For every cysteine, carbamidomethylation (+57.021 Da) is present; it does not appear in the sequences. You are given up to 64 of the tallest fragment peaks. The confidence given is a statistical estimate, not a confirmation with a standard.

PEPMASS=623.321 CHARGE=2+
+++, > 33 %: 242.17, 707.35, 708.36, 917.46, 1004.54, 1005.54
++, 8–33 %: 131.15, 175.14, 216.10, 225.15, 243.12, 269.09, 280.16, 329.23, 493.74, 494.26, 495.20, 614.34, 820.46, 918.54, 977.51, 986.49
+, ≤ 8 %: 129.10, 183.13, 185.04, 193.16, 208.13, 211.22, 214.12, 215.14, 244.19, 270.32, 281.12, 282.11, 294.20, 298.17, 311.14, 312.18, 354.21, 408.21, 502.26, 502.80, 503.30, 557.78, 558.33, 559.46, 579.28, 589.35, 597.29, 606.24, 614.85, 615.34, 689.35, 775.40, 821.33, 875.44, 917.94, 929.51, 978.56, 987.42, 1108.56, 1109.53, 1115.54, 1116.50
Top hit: LQSPIPDSSSSK
How sure: secure, 99%
Alternative assignments: none in contention
PTMs: none
Chemical formula: C52H88N14O21
Matched intensity: 69%
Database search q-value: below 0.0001
Source protein: Cytidyltransferase-related domain (Nmar_1298, A9A1L5)
Stretches of unproven order: L1-Q2, P6-D7, S8-K12
Ions assigned:
129.10,y_1-H2O
214.12,a_2
216.10,y_2-H2O
225.15,b_2-NH3
242.17,b_2
311.14,b_3-H2O
312.18,b_3-NH3
329.23,b_3
354.21,y_7++
493.74,y_10-H2O++
495.20,y_5
502.80,y_10++
614.34,precursor-H2O++
689.35,y_7-H2O
707.35,y_7
708.36,y_7 iso1
820.46,y_8
917.46,y_9
986.49,y_10-H2O
1004.54,y_10
1005.54,y_10 iso1
1115.54,y_11-NH3
1116.50,y_11-NH3 iso1

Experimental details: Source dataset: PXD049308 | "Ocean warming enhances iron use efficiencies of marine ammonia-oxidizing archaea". In terms of species, the sample is from Nitrosopumilus maritimus SCM1. The sample: strain: SCM1; material: whole cells; medium: trace metal clean medium with 1 mM ammonia. Protease: trypsin. MS used: Orbitrap Fusion. Fragment masses are of low resolution, good to about 0.5 m/z.